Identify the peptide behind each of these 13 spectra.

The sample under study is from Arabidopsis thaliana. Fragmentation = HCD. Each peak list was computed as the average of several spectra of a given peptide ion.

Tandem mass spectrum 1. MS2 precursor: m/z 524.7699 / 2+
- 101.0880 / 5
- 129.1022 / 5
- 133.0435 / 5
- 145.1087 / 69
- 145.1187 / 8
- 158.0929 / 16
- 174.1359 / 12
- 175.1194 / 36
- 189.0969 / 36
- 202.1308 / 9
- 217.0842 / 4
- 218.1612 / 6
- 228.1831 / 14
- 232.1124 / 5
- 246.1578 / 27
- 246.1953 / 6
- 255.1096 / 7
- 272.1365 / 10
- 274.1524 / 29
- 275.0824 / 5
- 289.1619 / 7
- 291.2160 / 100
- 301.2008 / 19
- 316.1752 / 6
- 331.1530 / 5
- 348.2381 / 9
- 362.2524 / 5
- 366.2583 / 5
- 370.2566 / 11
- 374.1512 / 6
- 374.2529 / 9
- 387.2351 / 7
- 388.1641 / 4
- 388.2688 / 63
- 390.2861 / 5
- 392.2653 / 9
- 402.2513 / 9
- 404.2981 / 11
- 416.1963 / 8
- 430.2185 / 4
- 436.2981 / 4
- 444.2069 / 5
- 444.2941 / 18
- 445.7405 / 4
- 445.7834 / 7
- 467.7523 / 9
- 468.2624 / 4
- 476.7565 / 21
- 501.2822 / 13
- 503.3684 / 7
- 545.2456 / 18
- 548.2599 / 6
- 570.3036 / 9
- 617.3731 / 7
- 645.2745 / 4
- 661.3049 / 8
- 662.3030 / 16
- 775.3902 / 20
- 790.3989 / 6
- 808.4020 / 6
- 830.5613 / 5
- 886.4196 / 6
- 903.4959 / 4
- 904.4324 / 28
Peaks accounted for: y1 = 175.1194 | y2 = 289.1619 | y4 = 548.2599 | y5 = 662.3030 | y6 = 775.3902 | b1 = 274.1524 | b2 = 387.2351 | b3 = 501.2822 | b4 = 661.3049 | y1-17 = 158.0929 | y2-17 = 272.1365 | y5-17 = 645.2745 | a1 = 246.1578 | int. NC[Carbamidomethyl]V = 374.1512 | int. LNC[Carbamidomethyl] = 388.1641 | immonium C(cam) = 133.0435 | whole tag = 145.1087
Best match: [iTRAQ4plex]-ELNC[Carbamidomethyl]VNR
Estimated probability: 0.99
Competing matches: -
Theoretical neutral mass: 1047.5253 Da

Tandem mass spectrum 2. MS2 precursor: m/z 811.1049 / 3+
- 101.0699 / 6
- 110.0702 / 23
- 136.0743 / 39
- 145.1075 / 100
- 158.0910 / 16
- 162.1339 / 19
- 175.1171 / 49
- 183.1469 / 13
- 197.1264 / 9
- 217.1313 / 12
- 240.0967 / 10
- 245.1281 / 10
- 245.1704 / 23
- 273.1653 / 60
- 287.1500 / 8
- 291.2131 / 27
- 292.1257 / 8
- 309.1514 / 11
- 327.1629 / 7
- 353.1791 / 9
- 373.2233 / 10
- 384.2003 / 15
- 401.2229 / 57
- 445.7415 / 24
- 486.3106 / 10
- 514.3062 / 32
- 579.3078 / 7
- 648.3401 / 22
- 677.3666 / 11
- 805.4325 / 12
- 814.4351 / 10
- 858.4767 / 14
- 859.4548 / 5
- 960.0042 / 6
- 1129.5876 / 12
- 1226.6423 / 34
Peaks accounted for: y1 = 175.1171 | y5 = 648.3401 | y7 = 858.4767 | y10 = 1129.5876 | y11 = 1226.6423 | b1 = 273.1653 | b2 = 401.2229 | b3 = 514.3062 | b4 = 677.3666 | b5 = 805.4325 | y1-17 = 158.0910 | b2-17 = 384.2003 | a1 = 245.1704 | a3 = 486.3106 | int. PF-28 = 217.1313 | int. PF = 245.1281 | int. YQ = 292.1257 | int. PTQ-18 = 309.1514 | int. PTQ = 327.1629 | int. PPSSPI = 579.3078 | immonium Q = 101.0699 | immonium Y = 136.0743 | whole tag = 145.1075
Best match: [iTRAQ4plex]-QQLYQPFRPPSSPIPTQFR
Estimated probability: 0.99
Competing matches: -
Theoretical neutral mass: 2430.2930 Da

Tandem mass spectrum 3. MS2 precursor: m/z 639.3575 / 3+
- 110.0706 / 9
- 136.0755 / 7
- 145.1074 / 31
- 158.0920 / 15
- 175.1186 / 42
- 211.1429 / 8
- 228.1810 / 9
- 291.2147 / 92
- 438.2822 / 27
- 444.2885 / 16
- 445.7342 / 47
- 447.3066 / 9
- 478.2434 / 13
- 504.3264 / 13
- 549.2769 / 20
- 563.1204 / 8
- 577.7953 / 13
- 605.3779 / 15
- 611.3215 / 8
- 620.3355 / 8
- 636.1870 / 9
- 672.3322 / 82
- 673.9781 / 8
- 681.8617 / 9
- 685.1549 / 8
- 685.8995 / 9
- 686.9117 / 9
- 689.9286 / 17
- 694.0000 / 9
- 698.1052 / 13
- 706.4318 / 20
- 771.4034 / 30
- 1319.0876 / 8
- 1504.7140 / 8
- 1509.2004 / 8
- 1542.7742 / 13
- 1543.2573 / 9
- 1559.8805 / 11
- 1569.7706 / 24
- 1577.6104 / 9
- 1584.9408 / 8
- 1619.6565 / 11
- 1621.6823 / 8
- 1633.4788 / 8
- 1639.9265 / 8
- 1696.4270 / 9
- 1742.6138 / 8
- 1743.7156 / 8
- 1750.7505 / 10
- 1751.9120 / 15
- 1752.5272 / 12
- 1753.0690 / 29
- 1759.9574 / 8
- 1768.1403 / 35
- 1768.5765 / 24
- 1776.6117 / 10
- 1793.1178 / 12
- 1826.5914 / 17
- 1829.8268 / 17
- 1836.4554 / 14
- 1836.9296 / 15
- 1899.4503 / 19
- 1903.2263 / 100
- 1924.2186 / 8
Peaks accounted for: y1 = 291.2147 | y3 = 447.3066 | y4 = 504.3264 | y5 = 605.3779 | b5 = 672.3322 | b6 = 771.4034 | y15-17 = 1639.9265 | whole tag = 145.1074
Best match: [iTRAQ4plex]-DSPLDVVVINDTGGVK[iTRAQ4plex]
Estimated probability: 0.90
Competing matches: -
Theoretical neutral mass: 1915.0506 Da

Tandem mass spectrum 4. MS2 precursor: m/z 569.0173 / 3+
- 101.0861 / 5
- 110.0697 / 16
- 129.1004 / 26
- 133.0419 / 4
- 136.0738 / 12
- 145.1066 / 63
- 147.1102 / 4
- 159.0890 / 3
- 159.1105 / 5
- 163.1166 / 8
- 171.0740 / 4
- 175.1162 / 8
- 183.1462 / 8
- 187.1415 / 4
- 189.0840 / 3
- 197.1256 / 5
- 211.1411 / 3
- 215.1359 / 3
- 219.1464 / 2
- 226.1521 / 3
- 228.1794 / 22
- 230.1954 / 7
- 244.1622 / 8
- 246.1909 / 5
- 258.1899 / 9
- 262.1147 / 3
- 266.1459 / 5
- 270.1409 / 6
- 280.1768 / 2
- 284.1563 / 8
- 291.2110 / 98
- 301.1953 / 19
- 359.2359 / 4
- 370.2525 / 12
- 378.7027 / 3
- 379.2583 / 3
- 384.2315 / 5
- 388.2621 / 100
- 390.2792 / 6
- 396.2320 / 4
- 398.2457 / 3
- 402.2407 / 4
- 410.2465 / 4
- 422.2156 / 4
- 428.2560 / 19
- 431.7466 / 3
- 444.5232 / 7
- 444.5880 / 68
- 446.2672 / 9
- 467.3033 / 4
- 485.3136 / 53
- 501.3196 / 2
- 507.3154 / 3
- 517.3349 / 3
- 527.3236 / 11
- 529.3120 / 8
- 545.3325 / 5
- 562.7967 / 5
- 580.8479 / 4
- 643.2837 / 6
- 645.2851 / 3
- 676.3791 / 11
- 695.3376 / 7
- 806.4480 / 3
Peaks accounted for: y1 = 291.2110 | y2 = 388.2621 | y3 = 485.3136 | y4^2 = 379.2583 | y8^2 = 507.3154 | y9^2 = 580.8479 | b1 = 258.1899 | b2 = 359.2359 | b3 = 446.2672 | b4 = 545.3325 | b7 = 806.4480 | y2-18 = 370.2525 | y3-18 = 467.3033 | b3-18 = 428.2560 | b4-18 = 527.3236 | a1 = 230.1954 | a4 = 517.3349 | int. TS-18 = 171.0740 | int. TS = 189.0840 | int. FGG = 262.1147 | whole tag = 145.1066
Best match: [iTRAQ4plex]-LTSVFGGAAK[iTRAQ4plex]PPK[iTRAQ4plex]
Estimated probability: 0.99
Competing matches: -
Theoretical neutral mass: 1704.0300 Da

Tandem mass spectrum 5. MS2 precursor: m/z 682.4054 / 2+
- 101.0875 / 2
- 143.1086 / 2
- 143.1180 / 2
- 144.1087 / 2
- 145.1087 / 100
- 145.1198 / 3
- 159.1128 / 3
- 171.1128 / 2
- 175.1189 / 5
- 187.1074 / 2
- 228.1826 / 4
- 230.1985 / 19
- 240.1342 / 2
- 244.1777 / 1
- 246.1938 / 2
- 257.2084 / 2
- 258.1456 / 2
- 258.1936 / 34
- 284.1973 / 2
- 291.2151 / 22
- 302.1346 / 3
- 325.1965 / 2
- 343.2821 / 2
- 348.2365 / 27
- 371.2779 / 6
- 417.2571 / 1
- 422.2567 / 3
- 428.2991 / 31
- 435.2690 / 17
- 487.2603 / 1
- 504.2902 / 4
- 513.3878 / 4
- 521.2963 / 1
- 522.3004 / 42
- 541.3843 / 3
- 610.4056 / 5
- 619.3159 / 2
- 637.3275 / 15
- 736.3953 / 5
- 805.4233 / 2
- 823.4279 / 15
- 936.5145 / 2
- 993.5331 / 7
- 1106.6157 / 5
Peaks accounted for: y1 = 291.2151 | y2 = 348.2365 | y3 = 435.2690 | y4 = 522.3004 | y5 = 637.3275 | y6 = 736.3953 | y7 = 823.4279 | y8 = 936.5145 | y9 = 993.5331 | y10 = 1106.6157 | b1 = 258.1936 | b2 = 371.2779 | b3 = 428.2991 | b4 = 541.3843 | y3-18 = 417.2571 | y4-18 = 504.2902 | y5-18 = 619.3159 | y7-18 = 805.4233 | b5-18 = 610.4056 | a1 = 230.1985 | a2 = 343.2821 | a4 = 513.3878 | int. IG-28 = 143.1180 | int. SV-28 = 159.1128 | int. IG = 171.1128 | int. SV = 187.1074 | int. GIS-18 = 240.1342 | int. GIS = 258.1456 | int. IGI = 284.1973 | int. SVD = 302.1346 | whole tag = 145.1087
Best match: [iTRAQ4plex]-IIGISVDSSGK[iTRAQ4plex]
Estimated probability: 0.99
Competing matches: -
Theoretical neutral mass: 1362.7962 Da

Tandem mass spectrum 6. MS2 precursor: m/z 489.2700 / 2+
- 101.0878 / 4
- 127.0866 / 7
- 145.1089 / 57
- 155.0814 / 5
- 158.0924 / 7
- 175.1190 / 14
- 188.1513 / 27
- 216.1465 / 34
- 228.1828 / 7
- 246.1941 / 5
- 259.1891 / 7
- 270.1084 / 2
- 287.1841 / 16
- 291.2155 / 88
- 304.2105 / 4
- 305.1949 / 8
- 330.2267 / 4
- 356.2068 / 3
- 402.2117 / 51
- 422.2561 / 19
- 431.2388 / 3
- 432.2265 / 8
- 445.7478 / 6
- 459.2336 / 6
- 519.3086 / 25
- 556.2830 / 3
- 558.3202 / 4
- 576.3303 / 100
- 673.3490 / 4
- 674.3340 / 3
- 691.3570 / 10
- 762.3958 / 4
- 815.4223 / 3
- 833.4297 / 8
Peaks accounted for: y1 = 291.2155 | y2 = 422.2561 | y3 = 519.3086 | y4 = 576.3303 | y5 = 691.3570 | y6 = 762.3958 | b1 = 216.1465 | b2 = 287.1841 | b3 = 402.2117 | b4 = 459.2336 | b5 = 556.2830 | y4-18 = 558.3202 | y5-17 = 674.3340 | a1 = 188.1513 | a2 = 259.1891 | a4 = 431.2388 | int. GP-28 = 127.0866 | int. GP = 155.0814 | int. N[Deamidated]GP = 270.1084 | whole tag = 145.1089
Best match: [iTRAQ4plex]-AAN[Deamidated]GPMK[iTRAQ4plex]
Estimated probability: 0.99
Competing matches: -
Theoretical neutral mass: 976.5255 Da

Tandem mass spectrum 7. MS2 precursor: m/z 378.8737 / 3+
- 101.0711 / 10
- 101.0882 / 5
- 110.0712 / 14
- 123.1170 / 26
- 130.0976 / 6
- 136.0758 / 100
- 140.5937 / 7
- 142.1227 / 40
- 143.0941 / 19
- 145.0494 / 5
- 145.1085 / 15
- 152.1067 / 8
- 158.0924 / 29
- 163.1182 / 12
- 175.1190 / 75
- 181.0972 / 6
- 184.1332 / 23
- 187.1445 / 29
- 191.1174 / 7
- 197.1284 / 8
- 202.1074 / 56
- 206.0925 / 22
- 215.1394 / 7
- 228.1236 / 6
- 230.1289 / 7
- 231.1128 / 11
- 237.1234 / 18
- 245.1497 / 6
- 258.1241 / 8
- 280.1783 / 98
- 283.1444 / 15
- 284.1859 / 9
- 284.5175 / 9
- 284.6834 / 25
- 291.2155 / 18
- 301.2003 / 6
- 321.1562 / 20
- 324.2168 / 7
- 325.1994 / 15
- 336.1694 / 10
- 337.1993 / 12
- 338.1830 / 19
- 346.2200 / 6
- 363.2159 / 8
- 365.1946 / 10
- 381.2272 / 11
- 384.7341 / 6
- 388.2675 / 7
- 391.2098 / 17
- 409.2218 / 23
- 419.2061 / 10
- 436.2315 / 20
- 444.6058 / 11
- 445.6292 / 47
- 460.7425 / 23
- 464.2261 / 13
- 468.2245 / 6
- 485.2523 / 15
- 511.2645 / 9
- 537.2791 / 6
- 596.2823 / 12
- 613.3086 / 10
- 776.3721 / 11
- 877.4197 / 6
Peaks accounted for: y1 = 175.1190 | y2 = 338.1830 | y3 = 485.2523 | y4 = 613.3086 | y5 = 776.3721 | y6 = 877.4197 | y1-17 = 158.0924 | y2-17 = 321.1562 | y3-17 = 468.2245 | y4-17 = 596.2823 | immonium Q = 101.0711 | immonium Y = 136.0758 | whole tag = 145.1085
Best match: [iTRAQ4plex]-ITYQFYR
Estimated probability: 0.99
Competing matches: -
Theoretical neutral mass: 1133.5991 Da

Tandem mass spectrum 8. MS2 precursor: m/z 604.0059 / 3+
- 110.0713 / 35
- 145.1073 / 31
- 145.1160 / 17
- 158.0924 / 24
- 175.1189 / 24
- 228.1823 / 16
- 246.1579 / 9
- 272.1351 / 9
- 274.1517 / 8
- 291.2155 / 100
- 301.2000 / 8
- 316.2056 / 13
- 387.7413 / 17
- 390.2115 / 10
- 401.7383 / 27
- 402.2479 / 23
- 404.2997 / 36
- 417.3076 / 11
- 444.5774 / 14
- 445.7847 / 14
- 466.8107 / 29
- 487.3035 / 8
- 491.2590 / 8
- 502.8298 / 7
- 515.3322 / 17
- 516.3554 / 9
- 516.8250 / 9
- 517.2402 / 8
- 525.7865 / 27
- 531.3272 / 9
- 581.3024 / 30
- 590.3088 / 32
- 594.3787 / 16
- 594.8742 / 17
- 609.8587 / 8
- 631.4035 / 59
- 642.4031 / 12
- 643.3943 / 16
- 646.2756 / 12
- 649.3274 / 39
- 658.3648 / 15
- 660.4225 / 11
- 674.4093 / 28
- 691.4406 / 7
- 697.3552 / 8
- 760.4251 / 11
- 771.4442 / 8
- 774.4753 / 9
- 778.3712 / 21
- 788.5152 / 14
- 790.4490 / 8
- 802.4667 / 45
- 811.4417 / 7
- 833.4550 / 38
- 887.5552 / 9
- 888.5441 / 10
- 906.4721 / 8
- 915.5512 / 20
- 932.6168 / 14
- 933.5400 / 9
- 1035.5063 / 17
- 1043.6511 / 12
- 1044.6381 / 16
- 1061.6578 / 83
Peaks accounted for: y1 = 175.1189 | y4 = 390.2115 | y5 = 491.2590 | y7 = 649.3274 | y8 = 778.3712 | y9^2 = 525.7865 | y10^2 = 590.3088 | y12^2 = 697.3552 | b1 = 417.3076 | b3 = 631.4035 | b3^2 = 316.2056 | b5^2 = 516.8250 | b7^2 = 609.8587 | y1-17 = 158.0924 | y3-17 = 272.1351 | y10-18^2 = 581.3024 | whole tag = 145.1073
Best match: [iTRAQ4plex]-K[iTRAQ4plex]VDEK[iTRAQ4plex]EGTTTGGR
Estimated probability: 0.99
Competing matches: -
Theoretical neutral mass: 1808.9958 Da

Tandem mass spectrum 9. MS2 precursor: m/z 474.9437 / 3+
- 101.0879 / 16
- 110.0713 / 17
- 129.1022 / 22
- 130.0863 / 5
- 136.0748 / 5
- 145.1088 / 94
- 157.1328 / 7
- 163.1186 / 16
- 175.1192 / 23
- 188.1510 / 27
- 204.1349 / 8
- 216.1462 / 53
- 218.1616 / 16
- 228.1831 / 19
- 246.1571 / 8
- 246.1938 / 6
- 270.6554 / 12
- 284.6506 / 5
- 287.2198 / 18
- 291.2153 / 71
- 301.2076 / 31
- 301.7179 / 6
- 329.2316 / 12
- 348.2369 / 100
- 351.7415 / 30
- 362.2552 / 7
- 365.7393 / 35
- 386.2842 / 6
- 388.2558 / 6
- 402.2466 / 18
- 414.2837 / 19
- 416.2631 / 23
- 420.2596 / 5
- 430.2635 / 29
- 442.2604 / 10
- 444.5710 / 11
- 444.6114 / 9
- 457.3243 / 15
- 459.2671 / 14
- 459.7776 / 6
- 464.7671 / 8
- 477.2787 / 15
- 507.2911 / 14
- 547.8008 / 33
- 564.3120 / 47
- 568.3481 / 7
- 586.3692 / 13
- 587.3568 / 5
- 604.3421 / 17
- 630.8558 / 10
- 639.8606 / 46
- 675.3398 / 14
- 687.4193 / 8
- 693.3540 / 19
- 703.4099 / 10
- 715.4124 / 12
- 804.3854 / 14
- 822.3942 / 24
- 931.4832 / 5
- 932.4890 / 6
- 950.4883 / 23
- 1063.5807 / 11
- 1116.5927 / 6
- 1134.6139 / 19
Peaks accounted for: y1 = 291.2153 | y2 = 348.2369 | y3 = 477.2787 | y4 = 564.3120 | y5 = 693.3540 | y6 = 822.3942 | y7^2 = 547.8008 | y8^2 = 604.3421 | b1 = 216.1462 | b2 = 329.2316 | b4^2 = 365.7393 | b5^2 = 430.2635 | y3-18 = 459.2671 | y5-18 = 675.3398 | y6-18 = 804.3854 | b6-18^2 = 464.7671 | a1 = 188.1510 | int. IK[iTRAQ4plex] = 386.2842 | int. K[iTRAQ4plex]E = 402.2466 | whole tag = 145.1088
Best match: [iTRAQ4plex]-AIK[iTRAQ4plex]EESEGK[iTRAQ4plex]
Estimated probability: 0.99
Competing matches: -
Theoretical neutral mass: 1421.8091 Da

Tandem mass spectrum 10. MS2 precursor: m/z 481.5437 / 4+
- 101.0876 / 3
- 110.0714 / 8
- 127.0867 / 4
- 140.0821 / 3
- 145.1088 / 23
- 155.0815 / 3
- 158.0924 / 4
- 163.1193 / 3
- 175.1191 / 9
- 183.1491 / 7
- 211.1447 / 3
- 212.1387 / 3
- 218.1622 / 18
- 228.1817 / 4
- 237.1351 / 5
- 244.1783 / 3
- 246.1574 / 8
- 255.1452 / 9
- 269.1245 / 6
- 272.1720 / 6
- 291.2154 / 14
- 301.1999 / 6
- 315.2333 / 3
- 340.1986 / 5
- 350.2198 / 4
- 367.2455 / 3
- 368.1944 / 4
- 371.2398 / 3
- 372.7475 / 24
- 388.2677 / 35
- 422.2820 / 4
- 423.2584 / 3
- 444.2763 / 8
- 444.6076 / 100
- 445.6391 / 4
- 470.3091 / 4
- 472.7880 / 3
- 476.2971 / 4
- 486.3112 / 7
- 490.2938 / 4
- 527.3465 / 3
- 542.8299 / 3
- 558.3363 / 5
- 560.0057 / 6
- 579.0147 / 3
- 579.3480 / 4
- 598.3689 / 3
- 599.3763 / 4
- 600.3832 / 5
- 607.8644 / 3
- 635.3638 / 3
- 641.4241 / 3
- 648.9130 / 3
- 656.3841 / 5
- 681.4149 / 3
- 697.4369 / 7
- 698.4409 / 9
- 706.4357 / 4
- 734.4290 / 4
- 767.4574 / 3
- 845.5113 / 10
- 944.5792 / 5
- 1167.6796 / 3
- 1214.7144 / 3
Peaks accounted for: y1 = 291.2154 | y2 = 388.2677 | y4 = 641.4241 | y5 = 698.4409 | y6 = 845.5113 | y6^2 = 423.2584 | y7 = 944.5792 | y7^2 = 472.7880 | y10^2 = 579.3480 | y11 = 1214.7144 | y11^2 = 607.8644 | y12^2 = 656.3841 | y13^2 = 734.4290 | y15^3 = 560.0057 | b1 = 246.1574 | b9^2 = 490.2938 | y2-17 = 371.2398 | y3-17 = 527.3465 | y5-17 = 681.4149 | a1 = 218.1622 | int. PGGG = 269.1245 | int. PLR = 367.2455 | int. PGGGV = 368.1944 | whole tag = 145.1088
Best match: [iTRAQ4plex]-TPLRPGGGVVFGPRPK[iTRAQ4plex]
Estimated probability: 0.99
Competing matches: -
Theoretical neutral mass: 1922.1458 Da

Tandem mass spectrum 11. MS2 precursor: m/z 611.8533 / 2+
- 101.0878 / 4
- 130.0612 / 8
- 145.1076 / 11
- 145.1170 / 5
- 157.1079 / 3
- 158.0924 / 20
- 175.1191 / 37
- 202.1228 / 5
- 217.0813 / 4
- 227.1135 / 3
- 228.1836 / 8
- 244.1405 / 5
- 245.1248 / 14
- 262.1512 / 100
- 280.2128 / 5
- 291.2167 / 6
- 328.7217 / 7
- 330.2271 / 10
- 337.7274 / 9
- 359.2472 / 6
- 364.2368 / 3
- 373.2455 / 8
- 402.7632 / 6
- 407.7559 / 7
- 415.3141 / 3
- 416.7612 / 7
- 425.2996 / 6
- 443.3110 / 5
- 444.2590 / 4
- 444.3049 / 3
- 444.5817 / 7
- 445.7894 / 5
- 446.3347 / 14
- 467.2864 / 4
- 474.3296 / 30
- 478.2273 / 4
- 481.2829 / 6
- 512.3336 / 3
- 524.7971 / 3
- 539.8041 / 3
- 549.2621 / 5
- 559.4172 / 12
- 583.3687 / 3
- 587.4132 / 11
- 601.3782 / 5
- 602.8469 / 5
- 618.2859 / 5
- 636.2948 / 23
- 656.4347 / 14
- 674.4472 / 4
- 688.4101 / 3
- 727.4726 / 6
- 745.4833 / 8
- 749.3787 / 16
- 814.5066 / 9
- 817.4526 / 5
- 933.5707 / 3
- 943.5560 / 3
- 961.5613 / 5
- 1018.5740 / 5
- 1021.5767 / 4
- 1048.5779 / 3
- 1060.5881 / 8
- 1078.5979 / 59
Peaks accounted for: y1 = 175.1191 | y2 = 262.1512 | y4 = 478.2273 | y5 = 549.2621 | y6 = 636.2948 | y7 = 749.3787 | y8 = 1021.5767 | b2 = 474.3296 | b3 = 587.4132 | b4 = 674.4472 | b4^2 = 337.7274 | b5 = 745.4833 | b5^2 = 373.2455 | b6^2 = 416.7612 | b7 = 961.5613 | b7^2 = 481.2829 | b8^2 = 524.7971 | y1-18 = 157.1079 | y1-17 = 158.0924 | y2-18 = 244.1405 | y2-17 = 245.1248 | y6-18 = 618.2859 | b4-18 = 656.4347 | b4-18^2 = 328.7217 | b5-18 = 727.4726 | b5-18^2 = 364.2368 | b6-18 = 814.5066 | b6-18^2 = 407.7559 | b7-18 = 943.5560 | a2 = 446.3347 | a3 = 559.4172 | a7 = 933.5707 | precursor-18^2 = 602.8469 | int. SE = 217.0813 | whole tag = 145.1076
Best match: [iTRAQ4plex]-GK[iTRAQ4plex]ISASESR
Estimated probability: 0.99
Competing matches: -
Theoretical neutral mass: 1221.6921 Da

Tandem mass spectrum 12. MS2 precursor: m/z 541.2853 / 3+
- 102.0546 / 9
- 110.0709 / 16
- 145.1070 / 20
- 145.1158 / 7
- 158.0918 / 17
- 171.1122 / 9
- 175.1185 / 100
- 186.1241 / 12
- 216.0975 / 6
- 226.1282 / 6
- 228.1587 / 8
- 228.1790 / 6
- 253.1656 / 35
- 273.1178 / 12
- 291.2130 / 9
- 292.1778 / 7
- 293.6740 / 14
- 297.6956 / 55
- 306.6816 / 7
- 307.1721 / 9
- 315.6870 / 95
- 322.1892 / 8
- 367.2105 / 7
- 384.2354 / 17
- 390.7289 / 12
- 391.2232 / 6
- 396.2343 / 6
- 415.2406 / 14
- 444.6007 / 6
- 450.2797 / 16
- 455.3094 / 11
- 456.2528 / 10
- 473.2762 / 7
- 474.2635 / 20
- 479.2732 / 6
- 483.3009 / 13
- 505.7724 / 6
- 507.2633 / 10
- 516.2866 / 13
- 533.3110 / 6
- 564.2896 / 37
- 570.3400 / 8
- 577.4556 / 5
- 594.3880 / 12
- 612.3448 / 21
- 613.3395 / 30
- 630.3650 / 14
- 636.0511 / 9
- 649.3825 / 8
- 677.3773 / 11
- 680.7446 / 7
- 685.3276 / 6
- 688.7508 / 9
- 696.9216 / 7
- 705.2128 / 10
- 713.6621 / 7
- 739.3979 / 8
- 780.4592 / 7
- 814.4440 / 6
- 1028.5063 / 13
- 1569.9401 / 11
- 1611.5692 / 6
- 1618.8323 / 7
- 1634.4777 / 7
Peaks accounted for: y1 = 175.1185 | y4 = 533.3110 | y5 = 630.3650 | y5^2 = 315.6870 | b1 = 292.1778 | b3 = 507.2633 | b4 = 564.2896 | b5 = 677.3773 | y1-17 = 158.0918 | y3-17 = 415.2406 | y4-17 = 516.2866 | y5-17 = 613.3395 | y5-18^2 = 306.6816 | y5-17^2 = 307.1721 | a3 = 479.2732 | a5 = 649.3825 | int. GL = 171.1122 | int. SQ = 216.0975 | int. SQG = 273.1178 | int. PTTR = 456.2528 | whole tag = 145.1070
Best match: [iTRAQ4plex]-FSQGLAQ[Deamidated]DPTTRR
Estimated probability: 0.99
Competing matches: -
Theoretical neutral mass: 1620.8342 Da

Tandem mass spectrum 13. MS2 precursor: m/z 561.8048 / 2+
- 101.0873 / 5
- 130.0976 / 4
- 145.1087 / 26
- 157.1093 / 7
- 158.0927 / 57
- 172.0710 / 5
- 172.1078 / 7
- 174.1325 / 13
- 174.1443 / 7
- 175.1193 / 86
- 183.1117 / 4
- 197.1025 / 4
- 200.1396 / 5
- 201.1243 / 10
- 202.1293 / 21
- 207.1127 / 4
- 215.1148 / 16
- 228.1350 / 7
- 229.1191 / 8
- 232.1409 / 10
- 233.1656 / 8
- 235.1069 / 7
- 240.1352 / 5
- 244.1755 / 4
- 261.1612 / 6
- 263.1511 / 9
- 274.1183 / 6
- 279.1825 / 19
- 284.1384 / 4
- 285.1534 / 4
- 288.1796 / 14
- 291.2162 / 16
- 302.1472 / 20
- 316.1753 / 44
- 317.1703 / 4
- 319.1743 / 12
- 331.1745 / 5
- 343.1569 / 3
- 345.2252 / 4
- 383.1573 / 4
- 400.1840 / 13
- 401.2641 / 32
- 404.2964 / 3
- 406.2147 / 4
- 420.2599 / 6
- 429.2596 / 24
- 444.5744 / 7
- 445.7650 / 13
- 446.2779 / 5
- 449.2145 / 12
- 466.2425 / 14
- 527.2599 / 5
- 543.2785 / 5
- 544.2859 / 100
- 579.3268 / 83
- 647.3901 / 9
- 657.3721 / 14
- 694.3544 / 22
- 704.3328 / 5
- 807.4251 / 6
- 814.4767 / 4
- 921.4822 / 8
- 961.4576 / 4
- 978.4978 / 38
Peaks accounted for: y1 = 175.1193 | y2 = 232.1409 | y3 = 319.1743 | y4 = 466.2425 | y5 = 579.3268 | y6 = 694.3544 | y8 = 921.4822 | b1 = 202.1293 | b2 = 316.1753 | b3 = 429.2596 | b4 = 544.2859 | b5 = 657.3721 | y1-18 = 157.1093 | y1-17 = 158.0927 | y2-17 = 215.1148 | y3-17 = 302.1472 | y4-17 = 449.2145 | b4-17 = 527.2599 | a2 = 288.1796 | a3 = 401.2641 | int. NL-28 = 200.1396 | int. LD-28 = 201.1243 | int. FS-28 = 207.1127 | int. NL = 228.1350 | int. LD = 229.1191 | int. IF-28 = 233.1656 | int. FS = 235.1069 | int. IF = 261.1612 | int. NLD = 343.1569 | whole tag = 145.1087
Best match: [iTRAQ4plex]-GNLDIFSGR
Estimated probability: 0.99
Competing matches: -
Theoretical neutral mass: 1121.5951 Da